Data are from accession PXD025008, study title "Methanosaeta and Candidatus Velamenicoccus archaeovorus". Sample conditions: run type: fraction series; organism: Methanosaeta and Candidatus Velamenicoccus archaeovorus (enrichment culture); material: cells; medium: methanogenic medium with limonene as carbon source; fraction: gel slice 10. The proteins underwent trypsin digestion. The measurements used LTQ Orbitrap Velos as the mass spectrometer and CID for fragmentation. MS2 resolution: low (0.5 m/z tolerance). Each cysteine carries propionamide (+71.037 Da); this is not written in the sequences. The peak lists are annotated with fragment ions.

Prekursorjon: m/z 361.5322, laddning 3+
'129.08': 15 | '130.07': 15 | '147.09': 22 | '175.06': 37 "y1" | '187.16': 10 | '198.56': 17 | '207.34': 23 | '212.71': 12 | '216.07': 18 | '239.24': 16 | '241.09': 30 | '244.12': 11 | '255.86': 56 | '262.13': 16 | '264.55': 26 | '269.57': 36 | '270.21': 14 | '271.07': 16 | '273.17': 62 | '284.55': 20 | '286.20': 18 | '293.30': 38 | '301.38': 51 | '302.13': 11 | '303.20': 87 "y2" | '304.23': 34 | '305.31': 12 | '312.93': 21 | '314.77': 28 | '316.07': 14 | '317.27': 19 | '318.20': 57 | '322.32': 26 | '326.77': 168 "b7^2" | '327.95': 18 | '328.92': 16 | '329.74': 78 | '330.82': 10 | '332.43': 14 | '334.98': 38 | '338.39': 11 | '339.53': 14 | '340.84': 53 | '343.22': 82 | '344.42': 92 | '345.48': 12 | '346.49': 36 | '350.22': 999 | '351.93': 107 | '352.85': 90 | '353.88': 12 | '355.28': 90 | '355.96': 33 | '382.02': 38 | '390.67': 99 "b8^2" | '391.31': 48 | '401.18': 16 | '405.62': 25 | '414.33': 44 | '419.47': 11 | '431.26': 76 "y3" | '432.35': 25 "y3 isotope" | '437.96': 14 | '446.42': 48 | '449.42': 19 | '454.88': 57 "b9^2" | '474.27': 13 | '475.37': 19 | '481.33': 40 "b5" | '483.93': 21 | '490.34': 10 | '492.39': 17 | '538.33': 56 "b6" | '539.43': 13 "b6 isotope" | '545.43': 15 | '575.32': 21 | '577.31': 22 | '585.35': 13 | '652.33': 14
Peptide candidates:
1) VRAPGGNQQR | 0.99
Mods: none
Error: +0.6 ppm
Intensity explained: 18%
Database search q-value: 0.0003
Observed mass: 1081.575 Da
Residues whose order the peaks leave open: V1-G5